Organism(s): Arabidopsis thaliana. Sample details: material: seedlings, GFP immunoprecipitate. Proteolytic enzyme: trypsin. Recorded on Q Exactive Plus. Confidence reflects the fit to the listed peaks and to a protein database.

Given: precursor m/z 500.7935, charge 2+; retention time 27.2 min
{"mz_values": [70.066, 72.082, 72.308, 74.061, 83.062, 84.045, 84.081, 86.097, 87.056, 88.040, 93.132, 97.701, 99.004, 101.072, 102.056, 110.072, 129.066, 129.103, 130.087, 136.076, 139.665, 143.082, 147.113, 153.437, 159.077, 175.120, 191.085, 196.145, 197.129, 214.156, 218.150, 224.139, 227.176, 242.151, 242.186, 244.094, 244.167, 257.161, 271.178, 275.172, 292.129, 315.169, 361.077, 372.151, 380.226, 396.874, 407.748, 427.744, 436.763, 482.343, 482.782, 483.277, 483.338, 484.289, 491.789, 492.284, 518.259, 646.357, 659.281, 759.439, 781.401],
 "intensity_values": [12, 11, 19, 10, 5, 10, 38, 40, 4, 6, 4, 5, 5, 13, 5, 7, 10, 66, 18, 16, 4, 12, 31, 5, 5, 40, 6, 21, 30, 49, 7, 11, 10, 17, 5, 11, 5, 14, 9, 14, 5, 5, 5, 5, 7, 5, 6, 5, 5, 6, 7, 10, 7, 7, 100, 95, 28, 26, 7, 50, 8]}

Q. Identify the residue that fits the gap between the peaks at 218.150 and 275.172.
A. For a gap of 57.022, the match is glycine (G), with residue mass 57.021.

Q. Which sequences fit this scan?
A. QILKNEGAK (firm, 99%)

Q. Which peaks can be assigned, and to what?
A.
  491.789 p-H2O 2+
  492.284 p-NH3 2+
  129.103 y1-H2O
  759.439 y7
  214.156 a2
  86.097 L/I immonium
  84.081 K-NH3 immonium
  147.113 y1
  518.259 y5
  646.357 y6
  130.087 y1-NH3
  242.151 b2
  257.161 y3-H2O
  275.172 y3
  101.072 a1
  224.139 b2-H2O
  244.094 internal NE
  227.176 internal IL
  84.045 E-H2O immonium
  129.066 internal GA
  380.226 y7 2+
  218.150 y2
  483.338 b4
  372.151 internal NEGA
  102.056 E immonium
  315.169 y6-NH3 2+
  427.744 b8 2+
  436.763 y8 2+
  242.186 internal LK
  87.056 N immonium

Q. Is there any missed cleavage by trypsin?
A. The peptide has 1, after K4.

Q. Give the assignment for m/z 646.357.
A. The peak at m/z 646.357 is assigned to y6, which represents the last 6 residues (KNEGAK), charge 1+.